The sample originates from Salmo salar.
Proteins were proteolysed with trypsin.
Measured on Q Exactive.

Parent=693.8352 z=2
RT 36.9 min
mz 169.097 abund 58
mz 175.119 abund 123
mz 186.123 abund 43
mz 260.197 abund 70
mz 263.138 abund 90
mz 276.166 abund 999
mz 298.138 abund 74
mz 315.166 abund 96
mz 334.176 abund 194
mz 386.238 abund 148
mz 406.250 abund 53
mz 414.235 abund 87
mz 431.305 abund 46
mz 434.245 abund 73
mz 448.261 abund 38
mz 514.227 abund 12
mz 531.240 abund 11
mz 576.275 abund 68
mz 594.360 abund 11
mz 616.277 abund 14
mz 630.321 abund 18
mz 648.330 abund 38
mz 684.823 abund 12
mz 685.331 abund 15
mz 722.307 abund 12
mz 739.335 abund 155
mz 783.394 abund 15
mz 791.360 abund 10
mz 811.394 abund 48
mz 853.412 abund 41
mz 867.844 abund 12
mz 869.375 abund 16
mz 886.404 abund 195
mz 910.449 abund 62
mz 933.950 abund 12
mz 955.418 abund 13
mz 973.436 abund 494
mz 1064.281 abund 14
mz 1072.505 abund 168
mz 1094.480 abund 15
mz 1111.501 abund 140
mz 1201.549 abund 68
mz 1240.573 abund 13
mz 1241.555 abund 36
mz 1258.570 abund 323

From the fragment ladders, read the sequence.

The uncharged mass of the precursor at m/z 693.8352 (2+) is 1385.656 Da.

y ions, from the C-terminus, starting at water plus a proton (19.018):
y1 175.119: +156.101 = R
y2 276.166: +101.047 = T
y ion 576.275: +300.109 = maybe H + Y, or N + W; order not shown
y ion 739.335: +163.060 = Y
y ion 886.404: +147.069 = F
y ion 973.436: +87.032 = S
y ion 1072.505: +99.069 = V
y ion 1201.549: +129.044 = E
y ion 1258.570: +57.021 = G
From the final y ion to the whole peptide (MH+): 128.09 = K

b ions: N-terminus first, starting mass one proton (1.007):
b2 186.123: +185.116 = maybe G + K; order not shown
b3 315.166: +129.043 = E
b4 414.235: +99.069 = V
b6 648.330: +234.095 = maybe A + Y, or F + S, or H + P; order not shown
b7 811.394: +163.064 = Y
b ion 1111.501: +300.107 = maybe H + Y, or N + W; order not shown
Step from the final b ion to the whole peptide (MH+ - H2O): 257.15 = maybe E + K, or R + T; order not shown

Sequence with mass gaps: KGEVSFY[300.107 Da]TR.

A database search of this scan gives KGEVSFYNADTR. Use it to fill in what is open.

300.107 Da is NAD, whose residues add up to 300.107.
Calculated mass 1385.658 Da; observed 1385.656 Da.

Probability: 99%
Assignments:
* 175.12 = y1
* 276.17 = y2
* 576.28 = y5
* 739.34 = y6
* 886.40 = y7
* 973.44 = y8
* 1072.51 = y9
* 1201.55 = y10
* 1258.57 = y11
* 186.12 = b2
* 315.17 = b3
* 414.24 = b4
* 648.33 = b6
* 811.39 = b7
* 1111.50 = b10
* 722.31 = y6-17
* 869.38 = y7-17
* 955.42 = y8-18
* 169.10 = b2-17
* 298.14 = b3-17
* 630.32 = b6-18
* 1094.48 = b10-17
* 386.24 = a4
* 684.82 = p-18^2
* 334.18 = internal VSF
* 685.33 = p-18^2 M+1